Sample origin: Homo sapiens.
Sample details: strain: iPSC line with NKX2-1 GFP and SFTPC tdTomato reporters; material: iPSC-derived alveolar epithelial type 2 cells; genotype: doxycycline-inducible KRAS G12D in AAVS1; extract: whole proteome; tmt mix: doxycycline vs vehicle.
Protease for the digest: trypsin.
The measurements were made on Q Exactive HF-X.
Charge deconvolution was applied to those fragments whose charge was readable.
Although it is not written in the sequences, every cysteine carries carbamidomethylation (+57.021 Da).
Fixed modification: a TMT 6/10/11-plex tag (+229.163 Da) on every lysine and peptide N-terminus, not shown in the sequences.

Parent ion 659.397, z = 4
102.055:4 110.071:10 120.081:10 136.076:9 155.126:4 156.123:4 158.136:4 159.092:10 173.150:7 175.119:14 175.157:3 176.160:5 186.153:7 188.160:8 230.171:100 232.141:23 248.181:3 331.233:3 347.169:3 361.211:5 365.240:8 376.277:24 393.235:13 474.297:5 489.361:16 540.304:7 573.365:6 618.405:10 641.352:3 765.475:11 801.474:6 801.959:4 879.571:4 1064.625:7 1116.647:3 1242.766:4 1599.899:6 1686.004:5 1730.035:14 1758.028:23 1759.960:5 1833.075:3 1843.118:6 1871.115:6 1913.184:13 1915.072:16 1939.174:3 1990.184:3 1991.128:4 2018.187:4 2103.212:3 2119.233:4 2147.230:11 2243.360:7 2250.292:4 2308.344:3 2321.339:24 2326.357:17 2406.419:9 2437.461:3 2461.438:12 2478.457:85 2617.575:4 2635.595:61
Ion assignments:
376.28: y1
489.36: y2
618.41: y3
765.48: y4
1064.63: y7
393.24: b1
540.30: b2
641.35: b3
365.24: a1
102.06: imm. E
120.08: imm. F
136.08: imm. Y
230.17: intact tag
Proposed sequence: YFTTNKKGEIFELK (very high, 99%)
Monoisotopic mass: 2633.5604 Da; Intensity explained: 30%; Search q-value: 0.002; Source protein: AP-2 complex subunit beta (AP2B1, P63010); Organism: Homo sapiens; Order not shown by the fragments: T4-K7, G8-I10